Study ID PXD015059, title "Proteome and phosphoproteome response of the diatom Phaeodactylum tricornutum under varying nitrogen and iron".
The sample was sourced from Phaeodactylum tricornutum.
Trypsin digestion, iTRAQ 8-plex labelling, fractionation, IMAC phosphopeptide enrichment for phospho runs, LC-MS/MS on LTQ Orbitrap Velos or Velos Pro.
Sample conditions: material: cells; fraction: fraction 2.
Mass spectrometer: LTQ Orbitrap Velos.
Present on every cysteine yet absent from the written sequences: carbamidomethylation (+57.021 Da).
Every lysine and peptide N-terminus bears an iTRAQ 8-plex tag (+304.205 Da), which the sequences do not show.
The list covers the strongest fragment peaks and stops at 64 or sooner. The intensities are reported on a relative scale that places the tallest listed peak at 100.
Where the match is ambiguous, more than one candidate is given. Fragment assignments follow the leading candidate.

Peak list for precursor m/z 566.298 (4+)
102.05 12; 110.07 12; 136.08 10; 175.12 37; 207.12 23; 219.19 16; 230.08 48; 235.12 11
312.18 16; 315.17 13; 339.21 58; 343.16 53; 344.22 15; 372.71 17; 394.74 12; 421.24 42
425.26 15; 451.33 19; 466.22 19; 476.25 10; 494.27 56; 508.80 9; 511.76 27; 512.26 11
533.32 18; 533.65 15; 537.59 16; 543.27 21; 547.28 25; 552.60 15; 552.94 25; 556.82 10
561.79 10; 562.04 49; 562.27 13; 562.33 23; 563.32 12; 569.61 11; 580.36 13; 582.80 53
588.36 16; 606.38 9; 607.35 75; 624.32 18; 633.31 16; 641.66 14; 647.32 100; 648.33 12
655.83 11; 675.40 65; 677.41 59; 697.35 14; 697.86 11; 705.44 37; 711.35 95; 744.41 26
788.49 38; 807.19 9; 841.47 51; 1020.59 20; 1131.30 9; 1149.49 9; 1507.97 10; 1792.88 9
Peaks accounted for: imm(E) at 102.05, imm(H) at 110.07, y1 at 175.12, internal-PH-CO at 207.12, internal-PH at 235.12, y6++ at 372.71, y7++ at 421.24, y4-H2O at 476.25, y4 at 494.27, b6++ at 511.76, b6++ isotope at 512.26, b7++ at 547.28, b12+++ at 552.60, b12+++ isotope at 552.94, parent-H2O++++ at 561.79, parent-NH3++++ at 562.04, b8++ at 582.80, y5 at 607.35, b9++ at 647.32, b10++ at 711.35, y6 at 744.41, y7 at 841.47
Sequence: SFPRDDAAEQPHLTAFR (confidence 90%)
PTMs: only the fixed ones | Calculated monoisotopic mass: 2261.1496 Da | Cleavages seen: 9 of 16 | Observed mass: 2261.163 Da